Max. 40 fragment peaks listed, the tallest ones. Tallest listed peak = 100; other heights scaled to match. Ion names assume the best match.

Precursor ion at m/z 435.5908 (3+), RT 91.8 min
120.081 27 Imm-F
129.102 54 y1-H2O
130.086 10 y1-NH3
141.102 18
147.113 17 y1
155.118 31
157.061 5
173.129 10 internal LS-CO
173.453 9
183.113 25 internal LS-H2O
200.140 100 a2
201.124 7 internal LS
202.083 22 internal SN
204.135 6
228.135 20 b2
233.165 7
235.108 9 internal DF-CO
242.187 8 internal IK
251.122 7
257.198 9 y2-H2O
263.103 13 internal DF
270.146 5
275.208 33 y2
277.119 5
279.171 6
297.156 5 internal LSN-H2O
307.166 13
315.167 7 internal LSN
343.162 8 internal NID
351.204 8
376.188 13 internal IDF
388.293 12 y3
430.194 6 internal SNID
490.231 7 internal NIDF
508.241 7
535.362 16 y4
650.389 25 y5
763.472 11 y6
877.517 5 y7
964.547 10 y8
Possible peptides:
* NILSNIDFIKK	99%
Chemical formula: C60H101N15O17
Precursor mass error: +0.4 ppm
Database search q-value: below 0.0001
Measured neutral mass: 1303.751 Da
Order taken from the database: N1-I2

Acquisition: The origin of the sample is Fusobacterium nucleatum subsp. nucleatum ATCC 23726. Experimental condition: strain: ATCC 23726; material: cells; genome: NZ_CP028109.1. Enzyme used for proteolysis: trypsin. Spectra from Orbitrap Fusion, fragmentation method HCD.